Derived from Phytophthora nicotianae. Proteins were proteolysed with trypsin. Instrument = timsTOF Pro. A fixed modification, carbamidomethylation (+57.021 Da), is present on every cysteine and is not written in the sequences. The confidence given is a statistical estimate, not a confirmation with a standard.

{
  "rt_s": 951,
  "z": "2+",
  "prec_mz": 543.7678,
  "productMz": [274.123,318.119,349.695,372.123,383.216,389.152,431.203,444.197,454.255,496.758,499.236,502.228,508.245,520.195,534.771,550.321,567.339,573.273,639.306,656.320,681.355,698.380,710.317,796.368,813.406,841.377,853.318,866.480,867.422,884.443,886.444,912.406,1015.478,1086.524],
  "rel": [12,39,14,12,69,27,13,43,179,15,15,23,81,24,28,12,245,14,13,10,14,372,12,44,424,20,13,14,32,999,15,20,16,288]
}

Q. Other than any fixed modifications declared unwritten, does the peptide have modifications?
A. No, there is none to report.

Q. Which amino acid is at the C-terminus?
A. Arginine, symbol R.

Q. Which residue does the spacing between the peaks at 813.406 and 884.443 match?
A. The interval measures 71.037 and matches alanine (A), residue mass 71.037.

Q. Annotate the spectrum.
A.
mz,ion
274.12,b3
349.70,y6^2+
383.22,y3
389.15,b4
454.26,y4
499.24,y9-18^2+
508.25,y9^2+
520.20,b5
567.34,y5
681.36,y6-17
698.38,y6
796.37,y7-17
813.41,y7
841.38,b8
867.42,y8-17
884.44,y8
912.41,b9
1015.48,y9
1086.52,precursor

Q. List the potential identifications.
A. AMADMLAHAR
Confidence: confident

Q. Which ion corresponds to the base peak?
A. Identity of m/z 884.443: y8 - the last 8 residues (ADMLAHAR), charge 1+.